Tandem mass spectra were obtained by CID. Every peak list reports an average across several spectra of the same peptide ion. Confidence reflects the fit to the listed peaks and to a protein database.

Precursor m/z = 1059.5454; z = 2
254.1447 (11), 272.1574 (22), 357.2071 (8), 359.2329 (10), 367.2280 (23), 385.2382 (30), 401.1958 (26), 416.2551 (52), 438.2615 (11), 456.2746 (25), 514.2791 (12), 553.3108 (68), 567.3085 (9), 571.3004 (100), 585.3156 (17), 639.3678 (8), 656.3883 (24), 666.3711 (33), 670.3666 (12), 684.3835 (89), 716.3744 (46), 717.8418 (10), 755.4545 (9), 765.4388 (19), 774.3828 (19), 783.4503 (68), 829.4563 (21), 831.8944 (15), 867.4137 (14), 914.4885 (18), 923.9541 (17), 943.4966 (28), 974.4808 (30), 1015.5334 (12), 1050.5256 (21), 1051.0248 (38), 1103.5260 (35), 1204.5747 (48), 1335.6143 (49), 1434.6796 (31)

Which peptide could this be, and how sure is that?
#1 AVTLADIVMTC[Carbamidomethyl]NLYHGIAR - 99%

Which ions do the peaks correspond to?
b6 571.30 | b7 684.38 | y5 553.31 | b8 783.45 | y4 416.26 | y11 1335.61 | y10 1204.57 | y6 716.37 | p-NH3++ 1051.02 | y9 1103.53 | b7-H2O 666.37 | y12 1434.68 | y17++ 974.48 | b4 385.24 | y8 943.50 | int(TLAD) 401.20 | b5 456.27 | a7 656.39 | b4-H2O 367.23 | b3 272.16 | p-H2O++ 1050.53 | y7 829.46 | b8-H2O 765.44 | y13++ 774.38 | b9 914.49 | y16++ 923.95 | y14++ 831.89 | y15++ 867.41 | b10 1015.53 | b3-H2O 254.14 | b5-H2O 438.26 | y3 359.23 | y12++ 717.84 | a8 755.45

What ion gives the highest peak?
You are looking at b6 at m/z 571.3004, which corresponds to the first 6 residues (AVTLAD), charge 1+.

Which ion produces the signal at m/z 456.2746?
m/z 456.2746 is identified as b5, representing the first 5 residues (AVTLA), charge 1+.

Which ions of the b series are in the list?
b3, b4, b5, b6, b7, b8, b9 and b10.